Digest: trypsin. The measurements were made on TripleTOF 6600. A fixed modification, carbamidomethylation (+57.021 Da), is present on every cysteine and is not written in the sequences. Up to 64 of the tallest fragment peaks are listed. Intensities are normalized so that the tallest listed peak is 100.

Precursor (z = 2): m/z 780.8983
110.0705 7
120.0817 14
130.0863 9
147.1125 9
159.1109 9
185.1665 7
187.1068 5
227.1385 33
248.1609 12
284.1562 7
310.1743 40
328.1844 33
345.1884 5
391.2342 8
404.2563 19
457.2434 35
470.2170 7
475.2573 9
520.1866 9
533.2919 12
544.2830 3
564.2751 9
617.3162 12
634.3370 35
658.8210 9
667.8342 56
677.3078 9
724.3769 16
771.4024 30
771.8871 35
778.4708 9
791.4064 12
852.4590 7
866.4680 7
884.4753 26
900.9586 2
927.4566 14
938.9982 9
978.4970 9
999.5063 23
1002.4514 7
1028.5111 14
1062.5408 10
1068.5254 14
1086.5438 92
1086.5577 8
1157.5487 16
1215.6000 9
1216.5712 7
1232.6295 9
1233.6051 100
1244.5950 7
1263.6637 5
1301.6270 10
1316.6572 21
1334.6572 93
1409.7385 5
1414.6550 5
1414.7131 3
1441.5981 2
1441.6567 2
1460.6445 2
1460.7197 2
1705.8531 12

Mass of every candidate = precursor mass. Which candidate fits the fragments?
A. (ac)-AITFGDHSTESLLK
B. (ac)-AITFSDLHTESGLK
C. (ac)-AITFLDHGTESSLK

B

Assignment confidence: near certain
Identified fragments: 1233.6051 y11, 1334.6572 y12, 1086.5438 y10, 667.8342 y12^2, 310.1743 b3-18, 457.2434 b4-18, 634.3370 y6, 771.8871 p-18^2, 227.1385 b2, 328.1844 b3, 771.4024 y7, 884.4753 y8, 999.5063 y9, 1316.6572 y12-18, 404.2563 y4, 724.3769 y13^2, 1157.5487 b10, 927.4566 b8, 120.0817 F immonium, 1028.5111 b9, 1068.5254 y10-18, 533.2919 y5, 617.3162 y11^2, 1215.6000 y11-18, 130.0863 y1-17, 147.1125 y1, 475.2573 b4, 658.8210 y12-18^2, 677.3078 b6, 110.0705 H immonium, 866.4680 y8-18, 1216.5712 y11-17, 1244.5950 b11, 1414.7131 b13, 544.2830 b5-18